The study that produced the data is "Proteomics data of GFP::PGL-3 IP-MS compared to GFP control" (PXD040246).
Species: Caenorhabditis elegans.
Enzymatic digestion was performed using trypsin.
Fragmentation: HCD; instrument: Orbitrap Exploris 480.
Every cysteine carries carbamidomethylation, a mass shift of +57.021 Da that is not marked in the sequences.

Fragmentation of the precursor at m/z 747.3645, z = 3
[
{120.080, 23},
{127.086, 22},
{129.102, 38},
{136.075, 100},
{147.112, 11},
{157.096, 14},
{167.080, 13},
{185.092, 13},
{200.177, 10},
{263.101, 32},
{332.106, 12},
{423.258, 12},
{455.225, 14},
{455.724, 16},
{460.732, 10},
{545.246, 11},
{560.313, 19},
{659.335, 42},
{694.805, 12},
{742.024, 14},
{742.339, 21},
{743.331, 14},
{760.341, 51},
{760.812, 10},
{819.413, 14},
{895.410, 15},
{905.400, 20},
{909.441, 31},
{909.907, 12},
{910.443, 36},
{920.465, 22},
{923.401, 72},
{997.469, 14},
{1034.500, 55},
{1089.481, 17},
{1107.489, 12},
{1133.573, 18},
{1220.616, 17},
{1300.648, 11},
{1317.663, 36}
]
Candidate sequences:
* KVESGDGSYPSVNTCVHYLK (90%)
Precursor error: +6.1 ppm; Intensity explained: 74%; Backbone bonds with an ion: 10 of 19; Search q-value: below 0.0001; From protein: E3 ubiquitin-protein ligase hecd-1 (hecd-1, V6CLA2); Order not shown by the fragments: K1-S8, C15-V16, Y18-L19
Matched peaks:
y1-18 129.102
imm. Y 136.075
y1 147.112
int. PS-28 157.096
int. PS-18 167.080
int. PS 185.092
a2 200.177
y3 423.258
y7^2 460.732
b11-18^2 545.246
y4 560.313
y11^2 659.335
b8-18 742.339
b8-17 743.331
b8 760.341
y6 819.413
a9 895.410
b9-18 905.400
y7 920.465
b9 923.401
y8 1034.500
b11-18 1089.481
b11 1107.489
y9 1133.573
y10 1220.616
y11-17 1300.648
y11 1317.663